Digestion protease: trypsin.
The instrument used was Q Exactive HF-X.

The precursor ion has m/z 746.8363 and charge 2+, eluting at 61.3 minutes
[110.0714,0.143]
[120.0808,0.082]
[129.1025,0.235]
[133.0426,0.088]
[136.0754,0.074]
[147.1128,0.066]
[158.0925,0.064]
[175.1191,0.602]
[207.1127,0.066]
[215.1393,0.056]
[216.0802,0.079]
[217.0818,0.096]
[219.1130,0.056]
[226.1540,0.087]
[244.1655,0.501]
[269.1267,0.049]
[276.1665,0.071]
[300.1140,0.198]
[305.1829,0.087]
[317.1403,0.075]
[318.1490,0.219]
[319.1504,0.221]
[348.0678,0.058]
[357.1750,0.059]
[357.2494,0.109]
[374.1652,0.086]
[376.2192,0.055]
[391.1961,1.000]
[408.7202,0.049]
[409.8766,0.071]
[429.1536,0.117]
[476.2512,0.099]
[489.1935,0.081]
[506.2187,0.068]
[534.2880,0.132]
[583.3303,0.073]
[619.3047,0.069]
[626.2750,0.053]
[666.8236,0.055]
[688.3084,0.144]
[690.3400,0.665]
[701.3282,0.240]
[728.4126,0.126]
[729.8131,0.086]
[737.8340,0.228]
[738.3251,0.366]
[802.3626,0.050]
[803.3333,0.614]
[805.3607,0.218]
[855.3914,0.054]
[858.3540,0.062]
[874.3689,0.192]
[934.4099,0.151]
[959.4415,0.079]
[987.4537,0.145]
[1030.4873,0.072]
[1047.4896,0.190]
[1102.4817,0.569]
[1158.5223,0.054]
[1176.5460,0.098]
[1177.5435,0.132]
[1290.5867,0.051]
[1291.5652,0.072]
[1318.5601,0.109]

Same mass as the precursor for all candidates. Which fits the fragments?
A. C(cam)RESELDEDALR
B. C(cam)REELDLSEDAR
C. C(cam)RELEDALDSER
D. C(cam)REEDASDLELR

Candidate C.

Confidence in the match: 0.99
Annotated peaks: a_1 133.0426, y_1-NH3 158.0925, y_1 175.1191, int. SE 217.0818, b_2-NH3 300.1140, b_2 317.1403, y_3-NH3 374.1652, y_3 391.1961, b_3-NH3 429.1536, y_4-NH3 489.1935, y_4 506.2187, y_5 619.3047, y_11^2 666.8236, b_5 688.3084, y_6 690.3400, precursor-H2O^2 737.8340, precursor-NH3^2 738.3251, b_6 803.3333, y_7 805.3607, b_7 874.3689, y_8 934.4099, b_8 987.4537, y_9 1047.4896, b_9 1102.4817, y_10-H2O 1158.5223, y_10 1176.5460, y_10+i 1177.5435, b_11 1318.5601